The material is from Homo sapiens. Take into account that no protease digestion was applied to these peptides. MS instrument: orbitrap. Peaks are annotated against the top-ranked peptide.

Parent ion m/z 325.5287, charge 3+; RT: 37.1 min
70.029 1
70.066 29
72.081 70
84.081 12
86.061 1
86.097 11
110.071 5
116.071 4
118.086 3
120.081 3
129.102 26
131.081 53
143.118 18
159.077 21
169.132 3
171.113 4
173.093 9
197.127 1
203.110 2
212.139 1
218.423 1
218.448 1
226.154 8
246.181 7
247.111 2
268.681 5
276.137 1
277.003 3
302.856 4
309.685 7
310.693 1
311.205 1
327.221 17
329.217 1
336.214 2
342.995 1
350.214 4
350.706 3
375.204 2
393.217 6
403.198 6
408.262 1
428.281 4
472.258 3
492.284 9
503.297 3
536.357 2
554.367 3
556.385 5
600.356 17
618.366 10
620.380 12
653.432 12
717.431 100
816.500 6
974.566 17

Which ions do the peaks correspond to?
70.066 (immonium P) | 72.081 (immonium V) | 84.081 (immonium K-NH3) | 118.086 (y1) | 131.081 (a2) | 143.118 (internal AV-CO) | 159.077 (b2) | 169.132 (internal VP-CO) | 171.113 (internal AV) | 197.127 (internal VP) | 226.154 (internal PK) | 246.181 (y2) | 247.111 (internal VM[+15.9949]) | 276.137 (internal M[+15.9949]K) | 310.693 (y5++) | 329.217 (y3-CH4SO) | 350.706 (y6-NH3++) | 375.204 (y3-H2O) | 393.217 (y3) | 472.258 (internal PKVM[+15.9949]) | 492.284 (y4) | 503.297 (internal KVM[+15.9949]K) | 556.385 (y5-CH4SO) | 600.356 (internal PKVM[+15.9949]K) | 620.380 (y5) | 653.432 (y6-CH4SO) | 717.431 (y6) | 816.500 (y7) | 974.566 (prec)

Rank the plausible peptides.
#1 SAVPKVM[+15.9949]KV [99%]

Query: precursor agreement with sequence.
Taking 325.5283 as the calculated m/z, the error equals +1.3 ppm.

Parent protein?
ADP-ribosylation factor-binding protein GGA1 (GGA1, Q9UJY5), residues 562 to 570.

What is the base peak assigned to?
Peak at m/z 717.431, assigned y6: the last 6 residues (PKVMKV), charge 1+.

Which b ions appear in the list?
b2.